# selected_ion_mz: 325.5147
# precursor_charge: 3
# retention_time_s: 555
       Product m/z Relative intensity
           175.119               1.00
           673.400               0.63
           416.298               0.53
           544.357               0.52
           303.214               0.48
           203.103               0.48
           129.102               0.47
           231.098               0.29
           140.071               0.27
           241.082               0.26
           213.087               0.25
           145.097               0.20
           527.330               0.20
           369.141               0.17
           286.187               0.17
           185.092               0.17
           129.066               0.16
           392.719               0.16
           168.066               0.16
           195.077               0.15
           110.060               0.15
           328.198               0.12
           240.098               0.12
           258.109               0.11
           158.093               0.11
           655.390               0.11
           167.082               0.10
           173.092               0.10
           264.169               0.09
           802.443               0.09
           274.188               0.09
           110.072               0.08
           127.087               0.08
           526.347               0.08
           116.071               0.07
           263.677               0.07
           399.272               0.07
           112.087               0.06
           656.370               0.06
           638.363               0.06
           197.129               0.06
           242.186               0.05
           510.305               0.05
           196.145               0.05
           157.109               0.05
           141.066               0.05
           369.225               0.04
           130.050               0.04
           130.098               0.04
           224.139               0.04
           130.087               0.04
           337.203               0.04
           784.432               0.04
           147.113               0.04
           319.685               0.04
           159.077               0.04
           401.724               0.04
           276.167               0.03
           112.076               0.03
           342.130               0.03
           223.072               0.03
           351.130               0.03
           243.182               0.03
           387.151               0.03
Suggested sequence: TAEERQIK, 50%; else TAEREQIK, 25%
Two adjacent residues could be the other way round.
Measured neutral mass: 973.522 Da
Identified fragments under the best match: y5 at 673.400; y4 at 544.357; y1-18 at 129.102; a2 at 145.097; y4-17 at 527.330; y6-18^2+ at 392.719; y5-18^2+ at 328.198; y5-18 at 655.390; b2 at 173.092; y4-17^2+ at 264.169; y6 at 802.443; y4-18 at 526.347; Imm-R-17 at 112.087; y5-17 at 656.370; y2-18 at 242.186; y1-17 at 130.087; y5^2+ at 337.203; y6-18 at 784.432; y1 at 147.113; y6^2+ at 401.724

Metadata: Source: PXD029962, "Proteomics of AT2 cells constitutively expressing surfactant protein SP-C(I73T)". Sampled organism(s): Mus musculus. Sample conditions: strain: C57BL/6J; material: isolated lung alveolar type 2 cells; genotype: wild type (WT/CreERT). Protease: trypsin. The peptide ions were fragmented by HCD; the mass spectrometer was Q Exactive HF.